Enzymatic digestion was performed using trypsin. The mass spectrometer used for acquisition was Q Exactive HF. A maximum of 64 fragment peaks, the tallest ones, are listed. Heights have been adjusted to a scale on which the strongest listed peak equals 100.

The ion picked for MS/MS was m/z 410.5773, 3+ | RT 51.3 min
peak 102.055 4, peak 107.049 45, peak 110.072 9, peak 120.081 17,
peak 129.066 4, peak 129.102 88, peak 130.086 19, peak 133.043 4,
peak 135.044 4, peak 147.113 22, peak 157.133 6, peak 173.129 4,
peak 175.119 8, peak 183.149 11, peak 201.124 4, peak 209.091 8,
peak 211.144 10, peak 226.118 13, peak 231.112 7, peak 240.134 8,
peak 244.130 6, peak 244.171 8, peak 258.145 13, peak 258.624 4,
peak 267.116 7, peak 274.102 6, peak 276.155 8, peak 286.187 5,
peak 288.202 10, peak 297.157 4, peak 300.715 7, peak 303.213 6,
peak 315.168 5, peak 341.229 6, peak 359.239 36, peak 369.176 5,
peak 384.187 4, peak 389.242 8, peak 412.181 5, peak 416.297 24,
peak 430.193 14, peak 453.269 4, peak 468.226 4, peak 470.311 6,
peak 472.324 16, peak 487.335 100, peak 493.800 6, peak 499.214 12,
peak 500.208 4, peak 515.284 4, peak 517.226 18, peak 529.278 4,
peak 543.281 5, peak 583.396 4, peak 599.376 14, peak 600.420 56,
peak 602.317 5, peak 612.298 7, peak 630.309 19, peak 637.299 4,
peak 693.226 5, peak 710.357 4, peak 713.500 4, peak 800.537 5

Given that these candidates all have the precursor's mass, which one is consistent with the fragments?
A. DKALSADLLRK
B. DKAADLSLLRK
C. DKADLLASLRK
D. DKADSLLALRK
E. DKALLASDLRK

D, DKADSLLALRK.

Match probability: 99%
Assignments: 129.102 [y1-H2O+] | 130.086 [y1-NH3+] | 147.113 [y1+] | 173.129 [int(SL-CO)] | 201.124 [int(SL)] | 226.118 [b2-H2O+] | 244.130 [b2+] | 244.171 [y4++] | 274.102 [int(ADS)] | 286.187 [y2-NH3+] | 297.157 [b3-H2O+] | 300.715 [y5++] | 303.213 [y2+] | 315.168 [b3+] | 341.229 [int(ALR)] | 412.181 [b4-H2O+] | 416.297 [y3+] | 430.193 [b4+] | 470.311 [y4-NH3+] | 487.335 [y4+] | 493.800 [y9++] | 499.214 [b5-H2O+] | 517.226 [b5+] | 583.396 [y5-NH3+] | 600.420 [y5+] | 602.317 [a6+] | 612.298 [b6-H2O+] | 630.309 [b6+] | 713.500 [y6+] | 800.537 [y7+]